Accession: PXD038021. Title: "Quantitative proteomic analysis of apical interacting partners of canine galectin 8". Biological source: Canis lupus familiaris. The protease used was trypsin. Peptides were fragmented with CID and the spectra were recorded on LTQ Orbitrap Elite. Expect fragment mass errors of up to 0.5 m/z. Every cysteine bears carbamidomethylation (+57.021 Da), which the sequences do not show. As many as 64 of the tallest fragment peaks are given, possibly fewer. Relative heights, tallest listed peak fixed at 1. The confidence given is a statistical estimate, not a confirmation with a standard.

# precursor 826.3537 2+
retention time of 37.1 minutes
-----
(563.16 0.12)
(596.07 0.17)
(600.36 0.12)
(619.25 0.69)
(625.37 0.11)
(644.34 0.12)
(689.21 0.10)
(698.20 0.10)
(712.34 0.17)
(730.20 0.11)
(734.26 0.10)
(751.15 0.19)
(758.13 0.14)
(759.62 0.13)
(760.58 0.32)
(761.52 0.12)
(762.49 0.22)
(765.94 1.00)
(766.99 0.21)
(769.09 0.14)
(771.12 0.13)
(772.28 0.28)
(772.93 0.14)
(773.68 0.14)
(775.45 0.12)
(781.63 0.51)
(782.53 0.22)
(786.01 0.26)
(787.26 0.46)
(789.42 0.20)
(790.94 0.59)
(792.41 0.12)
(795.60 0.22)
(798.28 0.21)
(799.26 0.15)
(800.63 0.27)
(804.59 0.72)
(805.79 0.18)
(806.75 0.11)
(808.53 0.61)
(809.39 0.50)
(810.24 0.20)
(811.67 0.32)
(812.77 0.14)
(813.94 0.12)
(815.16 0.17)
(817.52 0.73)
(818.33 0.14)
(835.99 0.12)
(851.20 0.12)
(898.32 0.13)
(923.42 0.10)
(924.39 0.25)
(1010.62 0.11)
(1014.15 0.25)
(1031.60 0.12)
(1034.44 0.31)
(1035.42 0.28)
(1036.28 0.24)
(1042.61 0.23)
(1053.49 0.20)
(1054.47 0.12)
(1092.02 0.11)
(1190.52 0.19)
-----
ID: NSFLHESW(+31.99)GEEER [85%]
Mods: dioxidation on W8; Chemical formula: C70H98N20O27; Calculated monoisotopic mass: 1650.6910 Da; Precursor error: +1.1 ppm; Intensity explained: 16%; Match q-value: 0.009; Precursor neutral mass: 1650.693 Da; Order not shown by the fragments: N1-L4, S7-W8, G9-R13
Peak labels:
- y5, 619.25
- b7-NH3, 798.28
- p-H2O++, 817.52
- y7, 924.39
- y8, 1053.49
- y8 iso1, 1054.47
- y9, 1190.52